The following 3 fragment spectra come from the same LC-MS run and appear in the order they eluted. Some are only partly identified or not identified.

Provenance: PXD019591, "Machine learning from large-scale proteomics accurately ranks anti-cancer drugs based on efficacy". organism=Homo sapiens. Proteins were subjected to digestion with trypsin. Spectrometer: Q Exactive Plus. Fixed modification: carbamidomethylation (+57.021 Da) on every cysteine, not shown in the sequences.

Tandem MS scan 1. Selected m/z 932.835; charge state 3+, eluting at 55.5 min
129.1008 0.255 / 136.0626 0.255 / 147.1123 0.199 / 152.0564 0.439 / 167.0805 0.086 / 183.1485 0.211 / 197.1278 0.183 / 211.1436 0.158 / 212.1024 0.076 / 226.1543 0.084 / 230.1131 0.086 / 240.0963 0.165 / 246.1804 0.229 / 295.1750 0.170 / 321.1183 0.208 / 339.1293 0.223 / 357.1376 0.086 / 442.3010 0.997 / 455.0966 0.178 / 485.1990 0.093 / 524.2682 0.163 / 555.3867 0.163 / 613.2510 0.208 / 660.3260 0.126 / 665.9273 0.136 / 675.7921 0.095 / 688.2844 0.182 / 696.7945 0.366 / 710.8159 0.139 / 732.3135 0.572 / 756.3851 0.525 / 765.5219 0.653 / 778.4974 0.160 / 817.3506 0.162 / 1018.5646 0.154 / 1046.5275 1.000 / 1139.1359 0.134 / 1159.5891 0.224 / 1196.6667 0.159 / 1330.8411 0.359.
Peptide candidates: {"EGSTQQLQTTS(+79.97)PKPLVQQPILPVVK": "60%", "EGSTQQLQTT(+79.97)SPKPLVQQPILPVVK": "10%", "EGSTQQLQT(+79.97)TSPKPLVQQPILPVVK": "10%", "EGS(+79.97)TQQLQTTSPKPLVQQPILPVVK": "5%", "something unlisted": "15%"}
The site of the modification is ambiguous.
Identified fragments, taking the likeliest candidate: 129.1008 -> y1-H2O | 147.1123 -> y1 | 246.1804 -> y2 | 357.1376 -> b4-H2O | 442.3010 -> y4 | 485.1990 -> b5-H2O | 555.3867 -> y5 | 613.2510 -> b6-H2O | 665.9273 -> y12^2+ | 765.5219 -> y7 | 778.4974 -> y14^2+ | 1018.5646 -> y18-NH3^2+ | 1139.1359 -> y20-NH3^2+ | 1330.8411 -> y12

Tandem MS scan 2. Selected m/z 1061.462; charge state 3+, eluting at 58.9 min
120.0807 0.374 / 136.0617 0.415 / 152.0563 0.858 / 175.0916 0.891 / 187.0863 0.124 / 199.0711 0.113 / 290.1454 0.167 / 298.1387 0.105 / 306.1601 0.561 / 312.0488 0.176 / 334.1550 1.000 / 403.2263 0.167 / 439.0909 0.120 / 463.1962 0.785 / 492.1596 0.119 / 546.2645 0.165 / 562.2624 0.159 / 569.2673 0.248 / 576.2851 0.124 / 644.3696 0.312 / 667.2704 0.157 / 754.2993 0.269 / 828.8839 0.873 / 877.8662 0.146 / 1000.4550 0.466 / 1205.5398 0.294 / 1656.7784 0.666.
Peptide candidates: {"FWEVISDEHGIDPTGTYHGDS(+79.97)DLQLDR": "90%"}
Identified fragments: 120.0807 -> imm(F) | 290.1454 -> y2 | 306.1601 -> a2 | 334.1550 -> b2 | 403.2263 -> y3 | 463.1962 -> b3 | 562.2624 -> b4 | 569.2673 -> y10-H3PO4^2+ | 644.3696 -> y5 | 828.8839 -> y15-H3PO4^2+ | 877.8662 -> y15^2+ | 1000.4550 -> y9-H3PO4 | 1205.5398 -> y22-H3PO4^2+ | 1656.7784 -> y15-H3PO4

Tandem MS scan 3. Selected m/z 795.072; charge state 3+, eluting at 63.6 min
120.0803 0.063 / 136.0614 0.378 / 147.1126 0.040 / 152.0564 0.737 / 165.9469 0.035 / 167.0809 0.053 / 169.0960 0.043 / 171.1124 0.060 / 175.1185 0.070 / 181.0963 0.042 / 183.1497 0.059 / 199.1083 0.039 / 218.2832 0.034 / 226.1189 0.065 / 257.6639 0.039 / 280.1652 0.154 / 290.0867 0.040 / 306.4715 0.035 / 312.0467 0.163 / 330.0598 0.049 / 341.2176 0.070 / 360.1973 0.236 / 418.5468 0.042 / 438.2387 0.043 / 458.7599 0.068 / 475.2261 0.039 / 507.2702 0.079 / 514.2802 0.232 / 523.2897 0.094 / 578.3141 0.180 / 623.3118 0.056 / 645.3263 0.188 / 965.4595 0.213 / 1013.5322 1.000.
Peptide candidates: {"TPAPQGLLS(+79.97)PTQVPTGLGLDGQR": "50%", "T(+79.97)PAPQGLLSPTQVPTGLGLDGQR": "30%", "TPAPQGLLSPT(+79.97)QVPTGLGLDGQR": "5%"}
The site of the modification is ambiguous.
Identified fragments, taking the likeliest candidate: 171.1124 -> a2 | 175.1185 -> y1 | 181.0963 -> b2-H2O | 199.1083 -> b2 | 341.2176 -> int(GLGL) | 360.1973 -> y3 | 475.2261 -> y4 | 507.2702 -> y10^2+ | 645.3263 -> y6 | 1013.5322 -> y10